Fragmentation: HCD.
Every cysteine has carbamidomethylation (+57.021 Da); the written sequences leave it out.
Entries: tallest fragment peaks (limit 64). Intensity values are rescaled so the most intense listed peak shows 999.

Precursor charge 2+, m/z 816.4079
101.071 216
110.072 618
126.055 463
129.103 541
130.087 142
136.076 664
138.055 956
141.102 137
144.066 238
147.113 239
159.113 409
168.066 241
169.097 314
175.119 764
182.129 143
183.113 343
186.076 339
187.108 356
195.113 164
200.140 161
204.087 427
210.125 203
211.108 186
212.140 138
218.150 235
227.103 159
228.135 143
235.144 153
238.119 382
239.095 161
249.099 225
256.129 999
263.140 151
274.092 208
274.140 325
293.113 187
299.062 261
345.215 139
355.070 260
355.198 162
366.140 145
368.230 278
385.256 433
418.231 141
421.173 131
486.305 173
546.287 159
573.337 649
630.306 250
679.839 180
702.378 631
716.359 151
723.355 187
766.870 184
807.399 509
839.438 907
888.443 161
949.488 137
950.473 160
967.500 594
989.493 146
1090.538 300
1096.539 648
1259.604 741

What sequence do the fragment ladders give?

Precursor m/z = 816.4079, charge = 2+, neutral mass = 1630.801 Da.

Stepping through the y ions from the C-terminus, beginning from water plus a proton (19.018):
y1 175.119: +156.101 = R
y3 385.256: +210.137 = a gap that may be L/I + P (this step gives no order)
y4 486.305: +101.049 = T
y5 573.337: +87.032 = S
y6 702.378: +129.041 = E
y7 839.438: +137.060 = H
y8 967.500: +128.062 = Q
y9 1096.539: +129.039 = E
y10 1259.604: +163.065 = Y
From: last y ion; to: whole peptide (MH+); difference: 372.20 = residues not identified by this step

b ladder, starting at 1.007 for a proton, read from the N-terminus:
b2 187.108: +186.101 = a gap that may be S + V (this step gives no order)
b3 274.140: +87.032 = S

Between the cleavages of b 274.140 and y 1259.604, by the precursor mass: 99.07 = V

These singly charged ions give only part of the sequence: [186.101 Da]SVYEQHEST[210.137 Da]R.

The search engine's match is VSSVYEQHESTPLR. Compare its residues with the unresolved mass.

- VS: calculated 186.100, observed 186.101
- PL: calculated 210.137, observed 210.137
Peptide mass: 1630.795 Da (calculated).

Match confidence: 99%
Peak assignments:
* 101.071 = Imm-Q
* 110.072 = Imm-H
* 136.076 = Imm-Y
* 159.113 = a2
* 169.097 = b2-H2O
* 175.119 = y1
* 187.108 = b2
* 235.144 = int(VY-CO)
* 256.129 = b3-H2O
* 263.140 = int(VY)
* 274.140 = b3
* 293.113 = int(YE)
* 355.198 = b4-H2O
* 368.230 = y3-NH3
* 385.256 = y3
* 421.173 = int(YEQ)
* 486.305 = y4
* 573.337 = y5
* 630.306 = y10++
* 679.839 = y11++
* 702.378 = y6
* 723.355 = y12++
* 766.870 = y13++
* 807.399 = parent-H2O++
* 839.438 = y7
* 949.488 = y8-H2O
* 950.473 = y8-NH3
* 967.500 = y8
* 1096.539 = y9
* 1259.604 = y10